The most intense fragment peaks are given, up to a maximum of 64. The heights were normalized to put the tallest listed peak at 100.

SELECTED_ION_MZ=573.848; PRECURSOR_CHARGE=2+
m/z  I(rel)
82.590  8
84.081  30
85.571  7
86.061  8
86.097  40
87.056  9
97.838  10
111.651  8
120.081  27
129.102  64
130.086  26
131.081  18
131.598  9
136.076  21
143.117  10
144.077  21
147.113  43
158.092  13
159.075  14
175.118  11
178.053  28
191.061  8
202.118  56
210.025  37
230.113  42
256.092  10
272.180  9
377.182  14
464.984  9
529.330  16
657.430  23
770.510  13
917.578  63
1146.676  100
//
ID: (cam)-TAFIKPSVVK
Match probability: 70%
Precursor neutral mass: 1145.681 Da
Ions assigned: 84.081 (Imm-K-NH3), 86.097 (Imm-L/I), 120.081 (Imm-F), 129.102 (y1-H2O), 130.086 (y1-NH3), 131.081 (a1), 147.113 (y1), 159.075 (b1), 202.118 (a2), 230.113 (b2), 377.182 (b3), 529.330 (y5), 657.430 (y6), 770.510 (y7), 917.578 (y8)

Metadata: Sample: Flavobacterium johnsoniae. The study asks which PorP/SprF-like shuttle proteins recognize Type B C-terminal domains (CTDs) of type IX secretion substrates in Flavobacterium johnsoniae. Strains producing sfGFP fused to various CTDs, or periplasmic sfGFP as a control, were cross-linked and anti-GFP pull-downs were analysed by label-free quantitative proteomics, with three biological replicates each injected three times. Sample conditions: strain: CJ1827 (streptomycin-resistant derivative of ATCC 17061); material: cell lysate; medium: Casitone Yeast Extract (CYE); extract: anti-GFP co-immunoprecipitation after DSSO cross-linking. The digesting enzyme was trypsin. Instrument: Q Exactive Plus. Fragment peaks have been charge-reduced to 1+ wherever their charge could be determined.